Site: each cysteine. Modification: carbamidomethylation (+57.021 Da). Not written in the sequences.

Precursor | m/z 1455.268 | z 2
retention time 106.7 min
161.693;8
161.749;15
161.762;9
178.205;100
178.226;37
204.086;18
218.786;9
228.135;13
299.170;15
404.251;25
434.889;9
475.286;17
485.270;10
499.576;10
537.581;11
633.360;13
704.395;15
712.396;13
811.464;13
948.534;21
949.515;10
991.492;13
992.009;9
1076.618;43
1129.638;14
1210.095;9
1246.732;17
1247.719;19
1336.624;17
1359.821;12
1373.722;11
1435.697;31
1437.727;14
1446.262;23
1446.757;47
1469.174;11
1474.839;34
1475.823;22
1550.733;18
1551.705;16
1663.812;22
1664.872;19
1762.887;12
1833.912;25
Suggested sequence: NLAVSQVVHKAVLDVSEEGTEASAATGVK (almost certain)
Calculated monoisotopic mass: 2908.5142 Da
Residues the ladder does not order: N1-L2, V4-S5, Q6-V7, S16-E18, G19-E21, S23-A24, T26-K29
Fragment matches:
1446.757 → parent-NH3++
1076.618 → b10
1474.839 → b14
1435.697 → y15
1833.912 → y19
404.251 → y4
1446.262 → parent-H2O++
1663.812 → y17
948.534 → b9
1550.733 → y16
475.286 → y5
1336.624 → y14
1246.732 → b12
299.170 → b3
704.395 → y8
1129.638 → b11-H2O
228.135 → b2
633.360 → y7
712.396 → b7
991.492 → y11
811.464 → b8
1359.821 → b13
1762.887 → y18
1373.722 → b28-NH3++
485.270 → b5

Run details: The sample analysed here came from Macaca mulatta. Protein digestion was performed with trypsin. These are HCD spectra acquired on Orbitrap Fusion Lumos.